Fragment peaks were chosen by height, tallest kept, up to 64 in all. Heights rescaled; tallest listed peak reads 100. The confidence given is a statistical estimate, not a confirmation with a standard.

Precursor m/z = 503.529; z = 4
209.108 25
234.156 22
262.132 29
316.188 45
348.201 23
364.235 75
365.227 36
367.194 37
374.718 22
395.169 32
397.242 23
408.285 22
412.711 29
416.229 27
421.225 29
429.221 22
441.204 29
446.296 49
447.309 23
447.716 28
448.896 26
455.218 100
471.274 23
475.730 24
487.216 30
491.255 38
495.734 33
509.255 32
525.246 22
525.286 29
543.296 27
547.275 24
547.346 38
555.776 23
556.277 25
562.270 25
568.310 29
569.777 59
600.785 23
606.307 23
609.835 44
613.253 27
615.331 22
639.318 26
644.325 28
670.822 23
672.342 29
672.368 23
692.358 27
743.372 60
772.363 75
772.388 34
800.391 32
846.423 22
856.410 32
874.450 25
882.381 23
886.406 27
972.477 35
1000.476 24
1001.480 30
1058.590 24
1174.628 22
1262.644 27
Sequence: ILHAADATGREVETTLVSK
Confidence: possible, 60%
Measured neutral mass: 2010.087 Da
Ions assigned: [(364.235, "b3"), (446.296, "y4"), (316.188, "y3-NH3"), (609.835, "y11++"), (547.346, "y5")]

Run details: The proteins underwent trypsin digestion.